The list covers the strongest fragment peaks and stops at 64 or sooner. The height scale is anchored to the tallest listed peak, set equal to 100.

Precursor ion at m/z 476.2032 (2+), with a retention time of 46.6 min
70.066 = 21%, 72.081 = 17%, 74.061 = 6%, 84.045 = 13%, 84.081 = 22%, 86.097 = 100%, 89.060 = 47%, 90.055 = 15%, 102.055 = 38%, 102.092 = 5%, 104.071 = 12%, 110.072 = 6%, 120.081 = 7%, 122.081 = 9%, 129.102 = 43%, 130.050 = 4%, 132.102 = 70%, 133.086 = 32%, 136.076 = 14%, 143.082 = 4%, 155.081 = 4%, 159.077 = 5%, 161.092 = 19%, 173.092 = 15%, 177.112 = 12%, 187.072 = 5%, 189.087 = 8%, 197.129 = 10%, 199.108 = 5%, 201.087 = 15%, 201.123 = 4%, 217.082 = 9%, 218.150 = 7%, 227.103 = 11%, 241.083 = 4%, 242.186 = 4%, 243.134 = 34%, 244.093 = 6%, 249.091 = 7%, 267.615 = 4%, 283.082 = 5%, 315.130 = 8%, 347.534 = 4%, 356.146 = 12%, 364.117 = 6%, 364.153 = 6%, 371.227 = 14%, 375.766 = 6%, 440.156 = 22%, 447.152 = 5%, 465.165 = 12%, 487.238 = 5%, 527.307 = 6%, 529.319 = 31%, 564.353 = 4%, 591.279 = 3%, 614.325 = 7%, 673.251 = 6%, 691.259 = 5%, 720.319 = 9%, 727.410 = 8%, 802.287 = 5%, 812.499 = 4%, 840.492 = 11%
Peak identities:
- imm P, 70.066
- imm T, 74.061
- imm E-H2O, 84.045
- imm L/I, 86.097
- imm E, 102.055
- y1, 132.102
- a2, 189.087
- b2, 217.082
- y2-H2O, 243.134
- int(PEE), 356.146
- b3, 364.117
- b4-H2O, 447.152
- b4, 465.165
- y4, 487.238
- b6-H2O, 673.251
- b6, 691.259
- b7-H2O, 802.287
Likeliest peptide: SEM[+15.9949]TPEEL - very high, 99%
Calculated mass: 950.3903 Da | Matched intensity: 41% | Backbone bonds with an ion: 5 of 7 | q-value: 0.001 | Species: Homo sapiens | Order not fixed by the main ion series: S1-E2, P5-E6

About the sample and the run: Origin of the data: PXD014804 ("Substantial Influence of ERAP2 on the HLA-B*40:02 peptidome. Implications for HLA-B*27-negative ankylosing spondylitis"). The material is from Homo sapiens. Sample conditions: strain: HMy2.C1R transfected with HLA-B*40:02; material: B lymphoblastoid cells; extract: HLA class I-bound peptides (W6/32 immunoaffinity, acid elution). The peptides were measured without protease digestion. Instrument and fragmentation method: Q Exactive, HCD.